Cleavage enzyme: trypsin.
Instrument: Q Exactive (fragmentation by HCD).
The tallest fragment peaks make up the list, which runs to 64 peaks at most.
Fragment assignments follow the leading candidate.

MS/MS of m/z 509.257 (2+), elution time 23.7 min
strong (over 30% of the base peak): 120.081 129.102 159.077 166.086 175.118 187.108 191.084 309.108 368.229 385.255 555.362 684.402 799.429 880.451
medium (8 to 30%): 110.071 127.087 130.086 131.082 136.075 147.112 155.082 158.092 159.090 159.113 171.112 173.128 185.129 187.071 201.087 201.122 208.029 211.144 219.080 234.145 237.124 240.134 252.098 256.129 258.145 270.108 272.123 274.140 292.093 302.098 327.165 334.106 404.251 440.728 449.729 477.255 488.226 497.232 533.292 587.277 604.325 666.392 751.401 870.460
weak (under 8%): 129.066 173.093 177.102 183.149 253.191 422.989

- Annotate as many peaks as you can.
  175.118 = y1+ | 385.255 = y3+ | 555.362 = y5+ | 684.402 = y6+ | 799.429 = y7+ | 870.460 = y8+ | 219.080 = b2+ | 334.106 = b3+ | 158.092 = y1-NH3+ | 368.229 = y3-NH3+ | 666.392 = y6-H2O+ | 155.082 = b2-CH4SO+ | 270.108 = b3-CH4SO+ | 191.084 = a2+ | 477.255 = parent-CH4SO++ | 302.098 = DEG internal

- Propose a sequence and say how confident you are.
  M(+15.99)ADEGIPIR
Match confidence: high, 99%
Competing matches: none

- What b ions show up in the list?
  b2 and b3.